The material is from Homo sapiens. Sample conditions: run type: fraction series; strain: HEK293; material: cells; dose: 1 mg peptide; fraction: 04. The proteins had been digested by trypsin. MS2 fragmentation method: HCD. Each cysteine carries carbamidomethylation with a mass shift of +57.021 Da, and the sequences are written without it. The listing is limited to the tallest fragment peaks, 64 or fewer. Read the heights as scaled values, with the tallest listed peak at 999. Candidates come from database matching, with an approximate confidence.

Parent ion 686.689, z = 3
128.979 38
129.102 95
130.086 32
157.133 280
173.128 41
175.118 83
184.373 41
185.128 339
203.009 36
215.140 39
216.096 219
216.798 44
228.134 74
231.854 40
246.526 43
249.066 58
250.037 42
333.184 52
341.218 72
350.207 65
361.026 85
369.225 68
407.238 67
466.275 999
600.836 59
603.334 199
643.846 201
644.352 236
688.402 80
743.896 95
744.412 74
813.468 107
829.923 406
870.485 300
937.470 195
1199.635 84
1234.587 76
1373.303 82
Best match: LASQGDSISSQ(deam)LGPIHPPPR
Posterior probability: 0.99
Also possible: none found
Modifications: deamidation on Q11; Monoisotopic mass: 2057.0542 Da; Explained intensity: 74%; From protein: Far upstream element-binding protein 2 (KHSRP, Q92945); Protein positions: 123-142; Organism: Homo sapiens; Observed mass: 2057.045 Da
Annotation:
128.979 38 unknown
129.102 95 unknown
130.086 32 unknown
157.133 280 a2
173.128 41 unknown
175.118 83 y1
184.373 41 unknown
185.128 339 b2
203.009 36 unknown
215.140 39 unknown
216.096 219 int SQ
216.798 44 unknown
228.134 74 unknown
231.854 40 unknown
246.526 43 unknown
249.066 58 unknown
250.037 42 unknown
333.184 52 unknown
341.218 72 unknown
350.207 65 unknown
361.026 85 unknown
369.225 68 y3
407.238 67 y7++
466.275 999 y4
600.836 59 unknown
603.334 199 y5
643.846 201 y12++
644.352 236 y12++ iso1
688.402 80 unknown
743.896 95 y14++
744.412 74 unknown
813.468 107 y7
829.923 406 y16++
870.485 300 y8
937.470 195 y18++
1199.635 84 unknown
1234.587 76 unknown
1373.303 82 unknown